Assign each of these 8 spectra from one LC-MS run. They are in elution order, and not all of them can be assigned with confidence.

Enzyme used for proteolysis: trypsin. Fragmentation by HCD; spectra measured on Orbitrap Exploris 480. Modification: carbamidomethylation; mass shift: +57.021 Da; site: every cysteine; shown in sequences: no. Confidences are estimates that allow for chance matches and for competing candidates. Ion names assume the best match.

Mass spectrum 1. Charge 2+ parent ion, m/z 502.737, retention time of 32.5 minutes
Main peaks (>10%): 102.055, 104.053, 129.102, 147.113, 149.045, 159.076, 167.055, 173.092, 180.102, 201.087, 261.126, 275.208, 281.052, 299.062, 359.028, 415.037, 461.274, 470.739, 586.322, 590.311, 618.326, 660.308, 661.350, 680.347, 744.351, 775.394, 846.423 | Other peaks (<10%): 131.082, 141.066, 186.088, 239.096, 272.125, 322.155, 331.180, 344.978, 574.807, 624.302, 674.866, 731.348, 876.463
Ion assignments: 322.16 (y2 +M(ox)R) | 744.35 (y6) | 261.13 (b2 +IM(ox)) | 680.35 (y6-CH4SO) | 470.74 (prec-CH4SO 2+) | 104.05 (imm(M))
Call: IM(ox)VAHDM(ox)R, 90%

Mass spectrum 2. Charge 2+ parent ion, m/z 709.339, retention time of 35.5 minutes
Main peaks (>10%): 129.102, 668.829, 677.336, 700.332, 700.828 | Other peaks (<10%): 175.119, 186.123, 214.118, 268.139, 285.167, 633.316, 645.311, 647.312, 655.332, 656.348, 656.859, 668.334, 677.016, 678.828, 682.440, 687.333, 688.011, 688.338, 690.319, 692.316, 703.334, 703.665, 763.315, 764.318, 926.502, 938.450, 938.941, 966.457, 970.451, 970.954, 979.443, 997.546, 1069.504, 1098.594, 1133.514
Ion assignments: 175.12 (y1 +R) | 1133.51 (y9) | 645.31 (y10 2+ +R) | 285.17 (b2 +QR) | 1069.50 (y9-CH4SO) | 268.14 (b2-NH3) | 966.46 (b8-H2O) | 677.34 (prec-CH4SO 2+) | 700.33 (prec-H2O 2+) | 700.83 (prec-NH3 2+)
Call: QRPTPEQM(ox)MQR, 55% or QRPTPEQMM(ox)QR, 35%
These differ only in where the modification sits.

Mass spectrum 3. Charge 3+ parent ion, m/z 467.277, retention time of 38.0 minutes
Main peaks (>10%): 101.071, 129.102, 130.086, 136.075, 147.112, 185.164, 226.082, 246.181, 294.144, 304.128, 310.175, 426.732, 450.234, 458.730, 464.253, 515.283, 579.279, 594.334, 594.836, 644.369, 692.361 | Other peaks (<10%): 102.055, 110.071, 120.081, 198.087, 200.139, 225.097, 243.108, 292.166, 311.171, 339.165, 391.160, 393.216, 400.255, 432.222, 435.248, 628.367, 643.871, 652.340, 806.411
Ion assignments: 147.11 (y1 +K) | 246.18 (y2 +V) | 594.33 (y10 2+) | 643.87 (y11 2+ +V) | 129.10 (y1-H2O) | 130.09 (y1-NH3) | 185.16 (a2) | 102.06 (imm(E)) | 594.84 (y10 2+ iso1) | 644.37 (y11 2+ iso1)
Call: IVKANEELKEVK, 90%
Probable second peptide in the scan: QNLDAM(ox)VK, charge 2, m/z 467.74; its peaks: 243.11 (b2) | 393.22 (y3) | 464.25 (y4) | 579.28 (y5) | 692.36 (y6) | 806.41 (y7)

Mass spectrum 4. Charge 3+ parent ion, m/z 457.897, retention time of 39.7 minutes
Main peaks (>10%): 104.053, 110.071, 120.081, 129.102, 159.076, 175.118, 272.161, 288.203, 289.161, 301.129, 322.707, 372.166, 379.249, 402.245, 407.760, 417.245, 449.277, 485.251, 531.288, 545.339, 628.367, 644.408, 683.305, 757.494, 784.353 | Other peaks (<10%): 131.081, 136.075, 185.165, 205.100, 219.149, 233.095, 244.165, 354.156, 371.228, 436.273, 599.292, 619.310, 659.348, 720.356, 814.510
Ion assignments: 175.12 (y1 +R) | 289.16 (y2 +N) | 402.25 (y3 +I) | 531.29 (y4 +E) | 659.35 (y5 +Q) | 301.13 (b2 +HY) | 372.17 (b3 +A) | 485.25 (b4 +L) | 599.29 (b5 +N) | 354.16 (b3-H2O) | 110.07 (imm(H)) | 136.08 (imm(Y))
Call: HYALNNQEINR, 99%
Probable second peptide in the scan: TGIVKELR, charge 2, m/z 458.28; its peaks: 159.08 (b2) | 272.16 (b3) | 288.20 (y2) | 371.23 (b4) | 417.25 (y3) | 545.34 (y4) | 628.37 (b6) | 644.41 (y5) | 757.49 (y6) | 814.51 (y7)

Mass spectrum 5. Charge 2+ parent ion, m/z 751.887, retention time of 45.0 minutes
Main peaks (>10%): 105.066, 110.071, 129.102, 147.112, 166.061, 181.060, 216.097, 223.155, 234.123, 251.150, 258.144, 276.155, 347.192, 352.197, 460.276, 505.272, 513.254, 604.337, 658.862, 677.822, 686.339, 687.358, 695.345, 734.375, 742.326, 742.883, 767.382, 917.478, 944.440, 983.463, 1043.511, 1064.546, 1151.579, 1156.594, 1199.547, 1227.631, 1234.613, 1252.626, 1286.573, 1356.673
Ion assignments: 505.27 (y5) | 604.34 (y6 +V) | 917.48 (y9 +NQA) | 1064.55 (y10 +F) | 1151.58 (y11 +S) | 1252.63 (y12 +T) | 695.35 (y13 2+ +H) | 251.15 (b2 +IH) | 352.20 (b3 +T) | 1234.61 (y12-H2O) | 686.34 (y13-H2O 2+) | 223.16 (a2) | 742.88 (prec-H2O 2+) | 110.07 (imm(H))
Call: IHTSFNQAVTATGR, 99%

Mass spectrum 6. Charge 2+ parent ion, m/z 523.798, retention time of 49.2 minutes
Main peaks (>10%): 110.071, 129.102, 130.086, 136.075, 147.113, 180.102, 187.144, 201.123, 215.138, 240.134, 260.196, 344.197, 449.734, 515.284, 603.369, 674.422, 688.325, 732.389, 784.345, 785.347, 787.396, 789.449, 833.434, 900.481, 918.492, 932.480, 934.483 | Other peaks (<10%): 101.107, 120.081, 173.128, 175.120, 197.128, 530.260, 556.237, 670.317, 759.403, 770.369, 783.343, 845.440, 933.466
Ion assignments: 147.11 (y1 +K) | 260.20 (y2 +I) | 674.42 (y6) | 789.45 (y7 +D) | 918.49 (y8 +E) | 688.33 (b6) | 787.40 (b7 +V) | 900.48 (b8 +I) | 129.10 (y1-H2O) | 130.09 (y1-NH3) | 240.13 (b2-H2O) | 670.32 (b6-H2O) | 770.37 (b7-NH3) | 101.11 (a1) | 759.40 (a7) | 515.28 (prec-NH3 2+) | 344.20 (int. PFV) | 120.08 (imm(F))
Call: KEDAPFVIK, 99%

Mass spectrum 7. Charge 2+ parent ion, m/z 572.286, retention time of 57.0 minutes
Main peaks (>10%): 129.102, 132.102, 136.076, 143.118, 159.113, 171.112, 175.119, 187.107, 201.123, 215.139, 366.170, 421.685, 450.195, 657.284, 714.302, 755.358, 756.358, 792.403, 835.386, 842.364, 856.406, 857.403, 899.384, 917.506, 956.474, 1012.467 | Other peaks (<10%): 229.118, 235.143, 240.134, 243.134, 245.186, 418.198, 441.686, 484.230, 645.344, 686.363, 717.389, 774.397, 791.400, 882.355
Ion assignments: 132.10 (y1 +I) | 245.19 (y2 +I) | 171.11 (b2 +VA) | 657.28 (b6) | 714.30 (b7 +G) | 842.36 (b8 +Q) | 421.69 (b8 2+) | 899.38 (b9 +G) | 450.20 (b9 2+) | 1012.47 (b10 +I) | 835.39 (b9-CH4SO) | 882.36 (b9-NH3) | 441.69 (b9-NH3 2+) | 143.12 (a2)
Call: VAHAM(ox)MGQGII, 55% or VAHAMM(ox)GQGII, 40%
These differ only in where the modification sits.

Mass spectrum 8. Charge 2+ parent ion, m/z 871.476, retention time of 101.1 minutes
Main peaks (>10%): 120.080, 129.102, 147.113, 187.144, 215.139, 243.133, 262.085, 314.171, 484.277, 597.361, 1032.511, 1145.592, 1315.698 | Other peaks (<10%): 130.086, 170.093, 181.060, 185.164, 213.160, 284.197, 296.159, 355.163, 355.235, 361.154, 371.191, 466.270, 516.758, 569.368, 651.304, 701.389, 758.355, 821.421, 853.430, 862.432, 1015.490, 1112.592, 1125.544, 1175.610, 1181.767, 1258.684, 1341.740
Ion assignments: 147.11 (y1 +K) | 651.30 (y6) | 821.42 (y8 +GI) | 1032.51 (y10 +PN) | 516.76 (y10 2+) | 1145.59 (y11 +I) | 1258.68 (y12 +I) | 1315.70 (y13 +G) | 243.13 (b2 +EI) | 314.17 (b3 +A) | 484.28 (b5 +IG) | 597.36 (b6 +I) | 129.10 (y1-H2O) | 130.09 (y1-NH3) | 1015.49 (y10-NH3) | 296.16 (b3-H2O) | 466.27 (b5-H2O) | 215.14 (a2) | 569.37 (a6) | 284.20 (int. IGI) | 355.24 (int. IAIG) | 120.08 (imm(F))
Call: EIAIGIIPNGIGNDFAK, 99%